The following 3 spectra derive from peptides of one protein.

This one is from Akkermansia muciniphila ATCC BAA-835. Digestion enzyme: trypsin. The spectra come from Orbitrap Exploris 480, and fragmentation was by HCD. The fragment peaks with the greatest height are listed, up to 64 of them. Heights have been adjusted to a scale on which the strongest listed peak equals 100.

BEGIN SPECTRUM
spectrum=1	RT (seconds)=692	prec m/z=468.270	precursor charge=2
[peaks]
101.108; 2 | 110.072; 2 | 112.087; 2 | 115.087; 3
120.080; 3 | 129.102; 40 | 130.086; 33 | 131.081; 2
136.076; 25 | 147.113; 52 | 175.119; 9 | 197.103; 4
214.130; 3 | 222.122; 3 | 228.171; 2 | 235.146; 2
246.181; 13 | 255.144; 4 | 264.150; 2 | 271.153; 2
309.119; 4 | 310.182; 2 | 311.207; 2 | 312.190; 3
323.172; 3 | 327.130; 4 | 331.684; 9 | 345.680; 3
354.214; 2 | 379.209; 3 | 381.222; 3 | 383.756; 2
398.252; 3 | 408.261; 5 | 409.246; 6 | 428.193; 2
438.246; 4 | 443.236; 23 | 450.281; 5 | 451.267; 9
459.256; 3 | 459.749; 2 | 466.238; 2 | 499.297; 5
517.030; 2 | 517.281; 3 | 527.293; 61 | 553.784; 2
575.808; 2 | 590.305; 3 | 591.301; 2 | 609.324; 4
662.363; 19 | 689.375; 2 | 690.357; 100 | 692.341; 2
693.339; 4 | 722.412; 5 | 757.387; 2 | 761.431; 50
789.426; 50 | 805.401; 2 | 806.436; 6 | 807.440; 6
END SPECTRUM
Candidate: GRIAEYVK - confident
Interpreted peaks: {"101.108": "imm K", "112.087": "imm R-NH3", "129.102": "y1-H2O", "130.086": "y1-NH3", "136.076": "imm Y", "147.113": "y1", "197.103": "b2-NH3", "214.130": "b2", "228.171": "y2-H2O", "246.181": "y2", "255.144": "b5-H2O++", "264.150": "b5++", "345.680": "b6++", "381.222": "b4-NH3", "398.252": "b4", "409.246": "y3", "499.297": "a5", "527.293": "b5", "609.324": "y5", "662.363": "a6", "690.357": "b6", "722.412": "y6", "761.431": "a7", "789.426": "b7"}

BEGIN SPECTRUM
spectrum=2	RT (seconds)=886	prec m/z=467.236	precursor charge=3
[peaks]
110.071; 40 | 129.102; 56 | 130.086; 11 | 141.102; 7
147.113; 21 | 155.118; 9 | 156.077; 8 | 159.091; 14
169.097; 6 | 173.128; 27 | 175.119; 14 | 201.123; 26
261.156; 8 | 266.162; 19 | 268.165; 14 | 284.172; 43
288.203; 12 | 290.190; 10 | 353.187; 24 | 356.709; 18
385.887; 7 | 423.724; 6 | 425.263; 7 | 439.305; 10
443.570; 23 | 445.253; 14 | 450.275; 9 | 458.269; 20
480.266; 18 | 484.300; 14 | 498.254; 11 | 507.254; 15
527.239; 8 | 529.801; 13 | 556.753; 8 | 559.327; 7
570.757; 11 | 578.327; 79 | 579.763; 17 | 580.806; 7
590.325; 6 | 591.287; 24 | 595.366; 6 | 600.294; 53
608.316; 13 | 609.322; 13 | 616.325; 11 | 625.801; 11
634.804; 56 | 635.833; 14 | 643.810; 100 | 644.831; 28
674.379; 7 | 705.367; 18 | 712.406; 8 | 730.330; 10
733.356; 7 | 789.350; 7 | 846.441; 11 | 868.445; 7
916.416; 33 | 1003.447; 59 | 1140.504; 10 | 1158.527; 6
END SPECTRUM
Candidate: LSWTREEVDHK - confident
Interpreted peaks: {"110.071": "imm H", "129.102": "y1-H2O", "130.086": "y1-NH3", "147.113": "y1", "159.091": "imm W", "173.128": "a2", "201.123": "b2", "266.162": "y2-H2O", "284.172": "y2", "498.254": "y8-H2O++", "507.254": "y8++", "591.287": "y9-H2O++", "600.294": "y9++", "634.804": "y10-H2O++", "643.810": "y10++"}

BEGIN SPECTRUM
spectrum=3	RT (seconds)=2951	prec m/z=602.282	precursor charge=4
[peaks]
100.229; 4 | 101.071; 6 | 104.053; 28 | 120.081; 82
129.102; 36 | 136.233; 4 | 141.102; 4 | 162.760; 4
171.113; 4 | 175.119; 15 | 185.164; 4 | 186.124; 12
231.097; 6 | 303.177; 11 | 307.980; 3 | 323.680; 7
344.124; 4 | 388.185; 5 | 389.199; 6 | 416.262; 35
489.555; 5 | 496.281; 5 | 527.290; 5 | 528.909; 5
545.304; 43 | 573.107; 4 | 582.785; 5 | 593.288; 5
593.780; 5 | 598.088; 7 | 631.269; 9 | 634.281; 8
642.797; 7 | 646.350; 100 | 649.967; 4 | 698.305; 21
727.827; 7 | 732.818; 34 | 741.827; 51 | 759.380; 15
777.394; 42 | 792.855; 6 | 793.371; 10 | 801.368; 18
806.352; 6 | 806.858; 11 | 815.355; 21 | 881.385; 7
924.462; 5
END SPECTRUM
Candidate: GKSDNEVMRFCQSFMTELQR - confident
Interpreted peaks: {"101.071": "imm Q", "104.053": "imm M", "120.081": "imm F", "175.119": "y1", "186.124": "b2", "231.097": "TE internal", "303.177": "y2", "323.680": "y5++", "388.185": "b4", "389.199": "y6++", "416.262": "y3", "527.290": "y4-H2O", "545.304": "y4", "631.269": "b6", "634.281": "b11++", "646.350": "y5", "698.305": "b12++", "732.818": "b13-H2O++", "741.827": "b13++", "759.380": "y6-H2O", "777.394": "y6", "806.352": "b14-H2O++", "806.858": "b14-H2O++ isotope", "815.355": "b14++", "924.462": "y7"}

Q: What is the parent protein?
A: Glutamate dehydrogenase (Amuc_2051, B2UP90).

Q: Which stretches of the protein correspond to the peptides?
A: GKSDNEVMRFCQSFMTELQR (136-155), GRIAEYVK (290-297), LSWTREEVDHK (391-401).

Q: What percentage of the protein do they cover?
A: Sequence coverage is 9% (39 of 451 residues).